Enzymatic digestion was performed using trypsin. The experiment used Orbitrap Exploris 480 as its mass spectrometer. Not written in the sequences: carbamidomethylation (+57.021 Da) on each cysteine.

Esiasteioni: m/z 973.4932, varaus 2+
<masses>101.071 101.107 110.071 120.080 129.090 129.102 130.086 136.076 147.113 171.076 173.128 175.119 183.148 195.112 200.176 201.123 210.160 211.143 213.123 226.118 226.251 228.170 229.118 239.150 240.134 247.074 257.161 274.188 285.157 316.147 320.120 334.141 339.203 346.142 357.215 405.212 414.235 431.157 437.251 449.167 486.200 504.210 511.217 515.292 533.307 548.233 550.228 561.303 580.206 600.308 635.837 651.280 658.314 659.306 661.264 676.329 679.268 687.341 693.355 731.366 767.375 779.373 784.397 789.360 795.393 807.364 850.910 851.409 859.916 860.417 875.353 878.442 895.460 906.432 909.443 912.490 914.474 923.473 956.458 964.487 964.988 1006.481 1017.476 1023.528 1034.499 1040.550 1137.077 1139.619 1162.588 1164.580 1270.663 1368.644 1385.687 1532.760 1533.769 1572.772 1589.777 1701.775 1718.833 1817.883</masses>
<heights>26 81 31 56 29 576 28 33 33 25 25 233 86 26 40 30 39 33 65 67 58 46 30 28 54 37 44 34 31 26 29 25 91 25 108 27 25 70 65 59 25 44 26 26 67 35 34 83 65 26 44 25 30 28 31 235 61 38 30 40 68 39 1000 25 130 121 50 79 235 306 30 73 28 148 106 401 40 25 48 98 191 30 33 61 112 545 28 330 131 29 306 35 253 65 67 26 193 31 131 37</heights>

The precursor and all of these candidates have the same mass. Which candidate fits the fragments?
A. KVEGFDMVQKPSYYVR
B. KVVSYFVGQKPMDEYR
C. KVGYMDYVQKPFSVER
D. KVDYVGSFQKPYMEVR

A, peptide KVEGFDMVQKPSYYVR. In terms of matched b and y ions, the counts are 29 for A, 6 for B, 7 for C and 7 for D.

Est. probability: 99%
What each peak is:
| m/z | ion |
|---|---|
| 101.071 | Q immonium |
| 101.107 | a1 |
| 120.080 | F immonium |
| 136.076 | Y immonium |
| 175.119 | y1 |
| 200.176 | a2 |
| 201.123 | internal VE-CO |
| 210.160 | b2-H2O |
| 211.143 | b2-NH3 |
| 228.170 | b2 |
| 229.118 | internal VE |
| 247.074 | internal DM |
| 257.161 | y2-NH3 |
| 274.188 | y2 |
| 334.141 | internal EGF |
| 339.203 | b3-H2O |
| 346.142 | internal DMV |
| 357.215 | b3 |
| 414.235 | b4 |
| 437.251 | y3 |
| 449.167 | internal EGFD |
| 511.217 | internal PSYY |
| 533.307 | a5 |
| 561.303 | b5 |
| 600.308 | y4 |
| 635.837 | y10++ |
| 658.314 | b6-H2O |
| 659.306 | b6-NH3 |
| 676.329 | b6 |
| 687.341 | y5 |
| 693.355 | y11++ |
| 767.375 | y6-NH3 |
| 779.373 | a7 |
| 784.397 | y6 |
| 789.360 | b7-H2O |
| 795.393 | y13++ |
| 807.364 | b7 |
| 850.910 | y14-H2O++ |
| 851.409 | y14-NH3++ |
| 859.916 | y14++ |
| 860.417 | y14++ 13C |
| 878.442 | a8 |
| 895.460 | y7-NH3 |
| 906.432 | b8 |
| 909.443 | y15++ |
| 912.490 | y7 |
| 964.487 | prec-H2O++ |
| 964.988 | prec-NH3++ |
| 1017.476 | b9-NH3 |
| 1023.528 | y8-NH3 |
| 1034.499 | b9 |
| 1040.550 | y8 |
| 1139.619 | y9 |
| 1162.588 | b10 |
| 1270.663 | y10 |
| 1368.644 | y11-NH3 |
| 1385.687 | y11 |
| 1532.760 | y12 |
| 1533.769 | y12 13C |
| 1572.772 | y13-NH3 |
| 1589.777 | y13 |
| 1701.775 | y14-NH3 |
| 1718.833 | y14 |
| 1817.883 | y15 |